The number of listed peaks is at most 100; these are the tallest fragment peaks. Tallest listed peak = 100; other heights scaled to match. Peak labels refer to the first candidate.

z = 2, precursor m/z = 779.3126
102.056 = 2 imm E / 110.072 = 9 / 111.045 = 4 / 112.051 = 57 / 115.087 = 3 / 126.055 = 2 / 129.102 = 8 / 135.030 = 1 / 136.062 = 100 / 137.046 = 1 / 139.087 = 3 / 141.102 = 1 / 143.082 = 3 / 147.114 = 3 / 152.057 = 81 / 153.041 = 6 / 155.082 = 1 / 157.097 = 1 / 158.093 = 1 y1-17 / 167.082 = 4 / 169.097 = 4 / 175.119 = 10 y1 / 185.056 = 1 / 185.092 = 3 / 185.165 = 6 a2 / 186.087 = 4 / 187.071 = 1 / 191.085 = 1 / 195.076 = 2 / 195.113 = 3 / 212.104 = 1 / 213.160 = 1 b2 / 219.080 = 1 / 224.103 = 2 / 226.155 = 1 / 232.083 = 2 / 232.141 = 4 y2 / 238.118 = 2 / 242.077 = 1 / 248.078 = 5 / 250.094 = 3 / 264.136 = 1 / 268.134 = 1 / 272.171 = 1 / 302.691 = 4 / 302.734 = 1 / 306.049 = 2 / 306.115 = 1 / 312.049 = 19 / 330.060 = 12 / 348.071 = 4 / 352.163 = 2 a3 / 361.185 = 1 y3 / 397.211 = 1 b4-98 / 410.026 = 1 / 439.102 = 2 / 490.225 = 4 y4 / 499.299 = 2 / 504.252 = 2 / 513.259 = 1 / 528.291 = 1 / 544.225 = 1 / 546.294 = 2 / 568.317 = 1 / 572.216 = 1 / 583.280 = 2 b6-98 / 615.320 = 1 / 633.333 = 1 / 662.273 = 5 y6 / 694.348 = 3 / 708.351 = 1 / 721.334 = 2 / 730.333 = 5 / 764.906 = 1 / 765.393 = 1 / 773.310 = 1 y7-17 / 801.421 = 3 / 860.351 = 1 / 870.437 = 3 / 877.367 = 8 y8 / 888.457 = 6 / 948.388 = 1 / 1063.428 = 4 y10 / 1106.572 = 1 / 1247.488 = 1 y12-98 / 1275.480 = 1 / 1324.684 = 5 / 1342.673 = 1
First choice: VLS[Phospho]DGESQGDEEGR, 0.90
Modifications: phosphorylation on S3
Elemental formula: C57H93N18O31P
Theoretical neutral mass: 1556.5992 Da
Error: +7.4 ppm
Matched intensity: 11%
Bond coverage: 8 of 13
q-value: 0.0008

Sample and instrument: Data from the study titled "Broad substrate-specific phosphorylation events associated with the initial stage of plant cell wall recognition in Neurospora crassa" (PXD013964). Taxonomy: Neurospora crassa. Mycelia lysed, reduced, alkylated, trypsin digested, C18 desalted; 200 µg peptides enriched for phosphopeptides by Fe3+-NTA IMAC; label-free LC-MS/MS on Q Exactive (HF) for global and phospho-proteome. Conditions of this sample: strain: FGSC 2489; genotype: wild type; medium: Vogel's salts, pre-grown on 2% sucrose; treatment: cellobiose; dose: 0.5%; time: 2 minute; extract: IMAC phosphopeptide enrichment. The protein sample was treated with trypsin for digestion.